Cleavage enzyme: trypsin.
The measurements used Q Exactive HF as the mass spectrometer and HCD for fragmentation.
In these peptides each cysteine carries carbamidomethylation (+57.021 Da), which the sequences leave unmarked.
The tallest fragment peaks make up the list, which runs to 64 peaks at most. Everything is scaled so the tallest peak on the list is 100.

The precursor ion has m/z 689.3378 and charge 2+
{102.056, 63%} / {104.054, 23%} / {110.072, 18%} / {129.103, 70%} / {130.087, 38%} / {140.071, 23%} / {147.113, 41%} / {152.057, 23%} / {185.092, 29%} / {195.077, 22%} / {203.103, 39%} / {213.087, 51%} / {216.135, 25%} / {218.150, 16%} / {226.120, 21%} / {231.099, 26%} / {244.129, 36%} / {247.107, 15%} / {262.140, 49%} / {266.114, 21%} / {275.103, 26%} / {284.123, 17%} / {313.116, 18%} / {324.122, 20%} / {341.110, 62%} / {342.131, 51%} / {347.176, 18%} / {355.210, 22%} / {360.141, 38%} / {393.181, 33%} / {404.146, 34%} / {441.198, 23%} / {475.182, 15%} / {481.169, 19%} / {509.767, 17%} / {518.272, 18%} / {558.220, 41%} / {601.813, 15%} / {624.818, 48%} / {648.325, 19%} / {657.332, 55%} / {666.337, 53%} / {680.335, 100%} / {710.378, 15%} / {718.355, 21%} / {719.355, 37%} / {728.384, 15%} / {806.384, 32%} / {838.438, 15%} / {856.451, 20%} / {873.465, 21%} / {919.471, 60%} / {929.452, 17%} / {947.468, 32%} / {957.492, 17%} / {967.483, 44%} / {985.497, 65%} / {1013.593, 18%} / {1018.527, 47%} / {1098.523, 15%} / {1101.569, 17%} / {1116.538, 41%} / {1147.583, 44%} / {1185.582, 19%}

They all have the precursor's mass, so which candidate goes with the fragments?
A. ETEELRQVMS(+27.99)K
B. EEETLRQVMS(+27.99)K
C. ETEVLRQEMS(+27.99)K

C; ETEVLRQEMS(+27.99)K.

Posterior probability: 90%
Interpreted peaks:
a1 102.06
imm. M 104.05
y1-18 129.10
y1-17 130.09
y1 147.11
a2 203.10
b2-18 213.09
b2 231.10
y2-18 244.13
y2 262.14
b3-18 342.13
b3 360.14
y3 393.18
b4-18 441.20
y8^2 509.77
y10^2 624.82
prec-18^2 680.34
b6-18 710.38
y6 806.38
b7-18 838.44
b7 856.45
y7 919.47
b8-18 967.48
b8 985.50
b9-18 1098.52
b9 1116.54
y9 1147.58